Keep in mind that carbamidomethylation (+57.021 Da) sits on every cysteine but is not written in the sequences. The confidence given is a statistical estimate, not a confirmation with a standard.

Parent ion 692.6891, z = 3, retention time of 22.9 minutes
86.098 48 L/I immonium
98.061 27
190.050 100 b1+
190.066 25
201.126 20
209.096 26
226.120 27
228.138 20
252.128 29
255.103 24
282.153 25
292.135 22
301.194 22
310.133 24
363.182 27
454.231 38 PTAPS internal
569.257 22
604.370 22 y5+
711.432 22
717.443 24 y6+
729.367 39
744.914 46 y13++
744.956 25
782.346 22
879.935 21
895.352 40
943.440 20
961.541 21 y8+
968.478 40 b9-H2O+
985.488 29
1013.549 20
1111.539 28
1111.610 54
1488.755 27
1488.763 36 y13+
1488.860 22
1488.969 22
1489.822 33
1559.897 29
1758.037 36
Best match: (ac)-M(ox)EPTAPSLTEEDLTEVKK
Posterior probability: 90%
Mods: acetylation on the N-terminus and oxidation on M1; Chemical formula: C88H146N20O35S; Calculated mass: 2074.9980 Da; Mass error: +22.8 ppm; Share of listed intensity explained: 31%; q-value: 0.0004; Neutral mass: 2075.045 Da

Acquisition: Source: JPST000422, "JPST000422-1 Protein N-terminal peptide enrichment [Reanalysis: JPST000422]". Proteins were digested with trypsin. Measurements were performed with Orbitrap Fusion Lumos as the instrument.